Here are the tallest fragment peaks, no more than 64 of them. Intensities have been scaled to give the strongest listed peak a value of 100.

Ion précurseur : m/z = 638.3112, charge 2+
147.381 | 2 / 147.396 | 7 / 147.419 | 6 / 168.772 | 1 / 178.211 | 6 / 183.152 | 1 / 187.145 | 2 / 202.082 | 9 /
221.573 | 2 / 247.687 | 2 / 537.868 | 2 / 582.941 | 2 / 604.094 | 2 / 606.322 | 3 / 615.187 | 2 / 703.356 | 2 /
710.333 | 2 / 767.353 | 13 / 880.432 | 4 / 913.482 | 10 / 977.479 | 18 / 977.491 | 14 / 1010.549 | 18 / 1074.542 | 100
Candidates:
- SNPPLGGAYM[Oxidation]PR - 90%
Modifications: oxidation on M10; Source protein: Staphylococcal nuclease domain-containing protein 1 (LOC113498757, A0A7E5W287); Location: 707-718; Protein's organism: Trichoplusia ni; Observed mass: 1274.608 Da
Assignments: 1074.54 [y10], 1010.55 [y10-CH4SO], 977.49 [y9], 767.35 [y7], 202.08 [b2], 880.43 [y8], 710.33 [y6], 703.36 [y7-CH4SO]

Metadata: Species in the dataset: Spodoptera frugiperda and Trichoplusia ni. Experimental condition: strain: High Five; material: cells; extract: tryptic peptides, high pH reversed-phase prefractionated; method: MaxQuant Andromeda peak list, HCD FTMS. The sample was digested using trypsin. The software merged each recognised isotope cluster into one peak at charge 1.